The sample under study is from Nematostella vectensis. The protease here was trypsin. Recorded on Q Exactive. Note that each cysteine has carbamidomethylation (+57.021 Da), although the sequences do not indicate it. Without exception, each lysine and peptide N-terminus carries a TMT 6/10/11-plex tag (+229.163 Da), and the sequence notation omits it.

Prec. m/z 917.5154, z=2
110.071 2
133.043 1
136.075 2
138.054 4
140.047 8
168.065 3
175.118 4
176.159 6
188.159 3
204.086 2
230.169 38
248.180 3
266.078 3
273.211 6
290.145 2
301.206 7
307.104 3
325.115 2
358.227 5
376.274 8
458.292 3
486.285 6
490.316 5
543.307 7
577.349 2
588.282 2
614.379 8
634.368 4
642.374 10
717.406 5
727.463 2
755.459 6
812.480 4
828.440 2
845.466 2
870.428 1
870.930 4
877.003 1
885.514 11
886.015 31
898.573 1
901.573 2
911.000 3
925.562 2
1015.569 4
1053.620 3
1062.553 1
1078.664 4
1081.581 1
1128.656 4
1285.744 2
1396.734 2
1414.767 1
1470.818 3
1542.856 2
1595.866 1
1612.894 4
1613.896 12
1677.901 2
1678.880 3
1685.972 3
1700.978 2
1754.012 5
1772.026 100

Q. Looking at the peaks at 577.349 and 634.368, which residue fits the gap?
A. Measured gap 57.019 versus residue mass 57.021: a match to glycine (G).

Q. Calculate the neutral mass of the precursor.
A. The value is 1833.016 Da, the product of (m/z − 1.00728) and 2.

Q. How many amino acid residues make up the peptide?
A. Number of residues: 14.

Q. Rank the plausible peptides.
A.
1. AGQGVIGLQM(ox)GSNK 99%

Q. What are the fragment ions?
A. 230.169 = cleaved tag, 885.514 = parent-CH4SO 2+, 642.374 = b5, 376.274 = y1, 614.379 = a5, 543.307 = b4, 301.206 = b1, 755.459 = b6, 486.285 = b3, 273.211 = a1, 717.406 = y5-CH4SO, 490.316 = y2, 358.227 = b2, 634.368 = y4, 1015.569 = y8-CH4SO, 812.480 = b7, 1128.656 = y9-CH4SO, 458.292 = a3, 1053.620 = b9, 925.562 = b8, 845.466 = y6-CH4SO, 577.349 = y3, 727.463 = a6

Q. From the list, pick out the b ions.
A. b1, b2, b3, b4, b5, b6, b7, b8 and b9.

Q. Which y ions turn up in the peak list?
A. y1, y2, y3 and y4.

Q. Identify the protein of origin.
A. Transgelin (NEMVEDRAFT_v1g161196, A7RPC0), residues 160 to 173.

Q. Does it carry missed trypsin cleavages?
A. Missed cleavages: none.